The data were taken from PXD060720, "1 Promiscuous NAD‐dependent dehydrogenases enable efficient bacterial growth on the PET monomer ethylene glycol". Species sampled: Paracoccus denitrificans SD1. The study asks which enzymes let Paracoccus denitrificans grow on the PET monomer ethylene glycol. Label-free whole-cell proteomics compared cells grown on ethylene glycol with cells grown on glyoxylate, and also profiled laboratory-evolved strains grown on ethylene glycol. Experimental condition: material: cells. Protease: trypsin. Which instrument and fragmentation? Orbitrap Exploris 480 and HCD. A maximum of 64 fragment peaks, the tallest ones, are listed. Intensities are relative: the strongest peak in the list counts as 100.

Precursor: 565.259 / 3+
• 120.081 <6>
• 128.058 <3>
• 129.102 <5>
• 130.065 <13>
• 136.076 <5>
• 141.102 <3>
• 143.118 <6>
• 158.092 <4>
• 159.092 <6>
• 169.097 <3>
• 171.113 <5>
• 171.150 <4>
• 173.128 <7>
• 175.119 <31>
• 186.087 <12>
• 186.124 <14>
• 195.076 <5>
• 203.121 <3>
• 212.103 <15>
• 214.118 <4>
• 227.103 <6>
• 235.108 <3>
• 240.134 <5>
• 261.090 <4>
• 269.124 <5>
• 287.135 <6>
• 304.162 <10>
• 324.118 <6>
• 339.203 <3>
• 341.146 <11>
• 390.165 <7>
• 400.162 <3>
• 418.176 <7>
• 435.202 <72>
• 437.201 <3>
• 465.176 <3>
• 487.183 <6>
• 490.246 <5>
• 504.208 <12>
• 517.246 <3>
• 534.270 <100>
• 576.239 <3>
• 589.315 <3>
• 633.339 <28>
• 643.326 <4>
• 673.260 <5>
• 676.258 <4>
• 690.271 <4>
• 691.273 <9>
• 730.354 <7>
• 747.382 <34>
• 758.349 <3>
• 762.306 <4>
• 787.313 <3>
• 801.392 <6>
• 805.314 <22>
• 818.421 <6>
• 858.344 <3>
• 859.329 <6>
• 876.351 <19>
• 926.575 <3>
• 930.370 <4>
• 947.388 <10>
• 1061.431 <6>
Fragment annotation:
- y(1), 175.12
- y(2), 304.16
- y(3), 435.20
- y(4), 534.27
- y(5), 633.34
- y(6), 747.38
- y(7), 818.42
- b(2), 212.10
- b(3), 341.15
- b(4), 504.21
- b(6), 805.31
- b(7), 876.35
- b(8), 947.39
- b(9), 1061.43
- y(1)-NH3, 158.09
- y(2)-NH3, 287.14
- y(3)-NH3, 418.18
- y(4)-NH3, 517.25
- y(6)-NH3, 730.35
- y(7)-NH3, 801.39
- b(2)-NH3, 195.08
- b(3)-NH3, 324.12
- b(4)-NH3, 487.18
- b(5)-NH3, 673.26
- b(7)-H2O, 858.34
- b(7)-NH3, 859.33
- b(8)-NH3, 930.37
- internal AN, 186.09
- internal NV-CO, 186.12
- internal NV, 214.12
- internal PE, 227.10
- internal ME, 261.09
- internal PEY, 390.17
- internal YWD, 465.18
- internal PEYWD, 691.27
- internal PEYWDA, 762.31
- Imm-Y, 136.08
- Imm-W, 159.09
Sequence: NPEYWDAANVVMER - very strong, 99%
Modified residues: none | Calculated mass: 1692.7566 Da | Backbone bonds with an ion: 11 of 13 | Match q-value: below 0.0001 | Measured neutral mass: 1692.755 Da | Residues whose order the peaks leave open: N1-P2, W5-D6